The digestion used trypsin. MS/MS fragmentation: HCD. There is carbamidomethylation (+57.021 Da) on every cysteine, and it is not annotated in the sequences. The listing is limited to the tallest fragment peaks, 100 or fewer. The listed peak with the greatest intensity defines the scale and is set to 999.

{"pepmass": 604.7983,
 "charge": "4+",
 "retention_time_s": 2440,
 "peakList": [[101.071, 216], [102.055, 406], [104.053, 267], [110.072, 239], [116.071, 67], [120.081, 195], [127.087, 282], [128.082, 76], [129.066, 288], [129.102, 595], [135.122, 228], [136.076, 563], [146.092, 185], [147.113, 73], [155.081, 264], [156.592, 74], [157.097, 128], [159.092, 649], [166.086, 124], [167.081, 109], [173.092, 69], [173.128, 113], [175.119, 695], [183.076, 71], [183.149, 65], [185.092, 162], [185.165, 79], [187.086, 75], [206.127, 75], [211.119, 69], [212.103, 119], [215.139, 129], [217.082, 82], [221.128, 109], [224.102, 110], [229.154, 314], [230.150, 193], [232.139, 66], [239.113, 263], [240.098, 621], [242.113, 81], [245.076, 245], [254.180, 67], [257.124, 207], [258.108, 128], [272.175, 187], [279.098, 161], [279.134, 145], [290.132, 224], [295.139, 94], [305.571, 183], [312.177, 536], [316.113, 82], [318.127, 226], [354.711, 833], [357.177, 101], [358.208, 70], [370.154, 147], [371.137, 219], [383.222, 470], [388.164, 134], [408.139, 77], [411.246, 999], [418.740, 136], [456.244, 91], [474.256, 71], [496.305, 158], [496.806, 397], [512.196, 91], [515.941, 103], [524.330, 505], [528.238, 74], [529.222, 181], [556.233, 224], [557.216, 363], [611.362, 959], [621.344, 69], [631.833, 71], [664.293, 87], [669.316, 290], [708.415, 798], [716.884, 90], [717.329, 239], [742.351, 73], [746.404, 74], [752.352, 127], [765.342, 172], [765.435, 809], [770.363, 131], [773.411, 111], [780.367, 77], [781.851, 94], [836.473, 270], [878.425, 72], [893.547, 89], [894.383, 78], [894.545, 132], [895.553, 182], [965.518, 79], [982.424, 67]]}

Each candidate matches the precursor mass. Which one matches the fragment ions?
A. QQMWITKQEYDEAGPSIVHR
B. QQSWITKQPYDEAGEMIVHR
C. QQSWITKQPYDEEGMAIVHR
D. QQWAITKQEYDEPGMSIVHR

Candidate A.

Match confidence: firm
Peak assignments: 101.07: a(1); 102.06: Imm-E; 104.05: Imm-M; 110.07: Imm-H; 127.09: internal GP-CO; 129.07: internal AG; 136.08: Imm-Y; 155.08: internal GP; 156.59: y(2)(2+); 157.10: internal PS-CO; 159.09: Imm-W; 167.08: internal PS-H2O; 175.12: y(1); 185.09: internal PS; 206.13: y(3)(2+); 215.14: internal IT; 217.08: internal DE-CO; 224.10: internal GPS-H2O; 230.15: internal TK; 239.11: b(2)-H2O; 240.10: b(2)-NH3; 242.11: internal GPS; 245.08: internal DE; 257.12: b(2); 258.11: internal QE; 279.10: internal YD; 290.13: internal MW-CO; 312.18: y(2); 316.11: internal DEA; 318.13: internal MW; 354.71: y(6)(2+); 358.21: internal TKQ; 370.15: b(3)-H2O; 371.14: b(3)-NH3; 383.22: y(7)(2+); 388.16: b(3); 408.14: internal EYD; 411.25: y(3); 418.74: y(8)(2+); 474.26: y(9)-H2O(2+); 524.33: y(4); 556.23: b(4)-H2O; 557.22: b(4)-NH3; 611.36: y(5); 669.32: b(5)-H2O; 708.42: y(6); 717.33: b(11)-H2O(2+); 742.35: y(13)-NH3(2+); 765.44: y(7); 770.36: b(6)-H2O; 781.85: b(12)-H2O(2+); 836.47: y(8); 965.52: y(9)